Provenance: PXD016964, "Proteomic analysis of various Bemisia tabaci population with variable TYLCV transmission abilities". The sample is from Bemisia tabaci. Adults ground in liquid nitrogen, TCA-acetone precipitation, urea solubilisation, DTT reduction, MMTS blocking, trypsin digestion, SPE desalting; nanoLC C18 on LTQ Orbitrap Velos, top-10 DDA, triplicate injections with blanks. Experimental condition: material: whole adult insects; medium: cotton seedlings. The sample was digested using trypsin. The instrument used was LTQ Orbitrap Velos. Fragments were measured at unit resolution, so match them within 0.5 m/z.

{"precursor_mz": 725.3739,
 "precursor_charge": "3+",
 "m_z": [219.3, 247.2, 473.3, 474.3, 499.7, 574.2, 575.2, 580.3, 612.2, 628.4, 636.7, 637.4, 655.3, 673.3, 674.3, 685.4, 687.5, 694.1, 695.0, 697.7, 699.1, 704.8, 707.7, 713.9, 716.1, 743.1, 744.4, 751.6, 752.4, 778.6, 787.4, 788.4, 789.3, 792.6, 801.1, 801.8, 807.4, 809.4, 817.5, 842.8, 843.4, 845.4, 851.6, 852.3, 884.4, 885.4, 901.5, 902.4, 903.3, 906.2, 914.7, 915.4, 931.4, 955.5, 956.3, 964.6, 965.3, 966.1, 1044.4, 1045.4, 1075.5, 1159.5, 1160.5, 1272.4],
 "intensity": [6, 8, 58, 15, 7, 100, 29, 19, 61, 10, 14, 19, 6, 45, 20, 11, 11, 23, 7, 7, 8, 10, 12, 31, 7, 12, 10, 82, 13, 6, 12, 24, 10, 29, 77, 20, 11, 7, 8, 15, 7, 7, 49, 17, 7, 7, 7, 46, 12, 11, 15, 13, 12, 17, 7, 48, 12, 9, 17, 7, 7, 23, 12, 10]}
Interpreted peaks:
mz,ion
473.3,y4
673.3,y6 +VT
788.4,y7 +D
902.4,y8 +N
964.6,y17(2+)
247.2,b2 +FV
817.5,b7
931.4,b8 +N
1044.4,b9 +I
1159.5,b10 +D
580.3,b10(2+)
636.7,b11(2+) +I
694.1,b12(2+) +N
751.6,b13(2+) +D
851.6,b15(2+) +VT
655.3,y6-H2O
884.4,y8-H2O
885.4,y8-NH3
955.5,y17-H2O(2+)
574.2,y5 or b5
801.1,y14(2+) or b14(2+)
474.3,y4 iso1
674.3,y6 iso1
789.3,y7 iso1
903.3,y8 iso1
1045.4,b9 iso1
1160.5,b10 iso1
What it could be:
1) FVVDIDKNIDINDVTPNSR (99%)
Modified residues: none
Elemental formula: C94H152N26O33
Calculated monoisotopic mass: 2173.1015 Da
Bond coverage: 9 of 18